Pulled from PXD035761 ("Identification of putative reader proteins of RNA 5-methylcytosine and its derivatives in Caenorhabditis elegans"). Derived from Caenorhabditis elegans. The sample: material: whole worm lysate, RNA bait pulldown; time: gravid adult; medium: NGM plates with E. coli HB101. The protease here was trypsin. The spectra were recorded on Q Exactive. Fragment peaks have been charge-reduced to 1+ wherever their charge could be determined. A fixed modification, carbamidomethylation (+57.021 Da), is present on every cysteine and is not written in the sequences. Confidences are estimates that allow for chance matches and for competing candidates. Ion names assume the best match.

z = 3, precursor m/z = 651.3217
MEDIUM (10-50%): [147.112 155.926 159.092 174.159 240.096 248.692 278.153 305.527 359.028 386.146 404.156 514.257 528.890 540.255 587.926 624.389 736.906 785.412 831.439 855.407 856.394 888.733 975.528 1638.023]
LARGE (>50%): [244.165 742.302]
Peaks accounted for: y1 +K (147.112); y2 +M (278.153); y4 +FD (540.255); y6 +SD (742.302); y7 +L (855.407); b5 (624.389); W immonium (159.092)
Assignment: KPIVWSEQELSDFDMK [90%]
Modifications: none
Matched intensity: 37%
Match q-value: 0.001
From protein: Uncharacterized protein D1044.6 (D1044.6, P41954)
Protein positions: 129-144